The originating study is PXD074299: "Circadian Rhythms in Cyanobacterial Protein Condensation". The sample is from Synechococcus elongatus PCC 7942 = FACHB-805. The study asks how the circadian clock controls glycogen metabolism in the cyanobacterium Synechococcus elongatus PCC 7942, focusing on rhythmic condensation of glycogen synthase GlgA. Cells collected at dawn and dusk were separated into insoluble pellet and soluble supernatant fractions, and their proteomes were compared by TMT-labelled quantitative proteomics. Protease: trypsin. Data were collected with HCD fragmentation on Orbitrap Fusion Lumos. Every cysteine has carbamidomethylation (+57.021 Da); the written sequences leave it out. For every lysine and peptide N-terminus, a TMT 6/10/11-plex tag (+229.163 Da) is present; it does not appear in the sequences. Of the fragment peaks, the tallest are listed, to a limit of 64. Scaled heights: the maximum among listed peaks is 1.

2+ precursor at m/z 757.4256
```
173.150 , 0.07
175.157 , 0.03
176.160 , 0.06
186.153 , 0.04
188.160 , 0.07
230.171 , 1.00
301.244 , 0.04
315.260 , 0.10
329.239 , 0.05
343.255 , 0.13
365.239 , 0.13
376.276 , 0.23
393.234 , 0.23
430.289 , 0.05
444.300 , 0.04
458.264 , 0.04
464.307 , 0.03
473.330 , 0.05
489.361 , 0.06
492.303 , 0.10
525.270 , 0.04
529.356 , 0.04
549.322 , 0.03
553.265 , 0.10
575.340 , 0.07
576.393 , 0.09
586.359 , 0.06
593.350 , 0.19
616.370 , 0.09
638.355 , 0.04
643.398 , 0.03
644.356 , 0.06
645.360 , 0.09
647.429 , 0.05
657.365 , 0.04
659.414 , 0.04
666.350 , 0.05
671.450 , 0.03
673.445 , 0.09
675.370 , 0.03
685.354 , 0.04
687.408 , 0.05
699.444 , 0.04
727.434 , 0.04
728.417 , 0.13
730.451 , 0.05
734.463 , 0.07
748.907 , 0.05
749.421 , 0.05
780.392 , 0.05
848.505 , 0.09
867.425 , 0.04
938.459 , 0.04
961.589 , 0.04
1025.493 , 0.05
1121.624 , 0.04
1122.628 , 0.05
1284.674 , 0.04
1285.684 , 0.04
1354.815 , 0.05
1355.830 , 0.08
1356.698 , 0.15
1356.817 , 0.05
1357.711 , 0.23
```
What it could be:
1. YCLNSASLK 99%
Elemental formula: C61[13C]8H114N14[15N]2O19S | Calculated monoisotopic mass: 1512.8376 Da | Precursor error: -0.6 ppm | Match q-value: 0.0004 | Residues the ladder does not order: none
Fragment annotation:
230.17,intact tag
393.23,b1
376.28,y1
365.24,a1
553.27,b2
576.39,y3
848.51,y6
734.46,y5
489.36,y2
780.39,b4
749.42,precursor-NH3²⁺+i
748.91,precursor-NH3²⁺
1025.49,b7
1122.63,y8+i
647.43,y4
666.35,b3
961.59,y7
1121.62,y8
867.43,b5
938.46,b6
638.36,a3
525.27,a2